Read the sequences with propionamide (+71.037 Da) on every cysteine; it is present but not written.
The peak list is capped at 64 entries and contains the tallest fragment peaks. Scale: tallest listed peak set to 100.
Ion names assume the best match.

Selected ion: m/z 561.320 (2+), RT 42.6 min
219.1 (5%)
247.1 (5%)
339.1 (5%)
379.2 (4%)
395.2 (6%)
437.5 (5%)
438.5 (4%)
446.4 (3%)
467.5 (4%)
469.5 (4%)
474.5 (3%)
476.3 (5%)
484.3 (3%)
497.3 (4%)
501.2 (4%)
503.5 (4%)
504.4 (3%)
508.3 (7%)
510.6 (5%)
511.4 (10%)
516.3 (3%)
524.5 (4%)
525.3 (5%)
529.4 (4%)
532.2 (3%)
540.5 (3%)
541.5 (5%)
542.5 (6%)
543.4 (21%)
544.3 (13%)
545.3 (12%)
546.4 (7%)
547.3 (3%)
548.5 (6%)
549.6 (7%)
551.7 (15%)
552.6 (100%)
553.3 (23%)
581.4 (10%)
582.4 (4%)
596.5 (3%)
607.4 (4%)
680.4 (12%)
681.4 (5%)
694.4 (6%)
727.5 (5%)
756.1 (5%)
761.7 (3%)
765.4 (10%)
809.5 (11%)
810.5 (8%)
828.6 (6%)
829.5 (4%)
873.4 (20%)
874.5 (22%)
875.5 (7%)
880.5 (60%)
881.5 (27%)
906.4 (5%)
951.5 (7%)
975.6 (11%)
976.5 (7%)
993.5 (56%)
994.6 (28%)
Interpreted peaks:
- 581.4: y4
- 680.4: y5 +V
- 809.5: y6 +E
- 880.5: y7 +A
- 993.5: y8 +L
- 497.3: y8++
- 541.5: b5
- 727.5: b6 +W
- 828.6: b7 +T
- 975.6: b8 +F
- 552.6: prec-H2O++
- 553.3: prec-NH3++
- 582.4: y4 M+1
- 681.4: y5 M+1
- 829.5: b7 M+1
- 881.5: y7 M+1
- 994.6: y8 M+1
Peptide: KLAEVWTFK (confidence 99%)
Modified residues: none | Theoretical neutral mass: 1120.6281 Da | Explained intensity: 55% | Bond coverage: 8 of 8 | Precursor neutral mass: 1120.625 Da

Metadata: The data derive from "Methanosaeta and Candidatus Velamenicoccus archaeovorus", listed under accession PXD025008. Protease used: trypsin. Note that the data were acquired on LTQ Orbitrap Velos with CID fragmentation. Expect fragment mass errors of up to 0.5 m/z.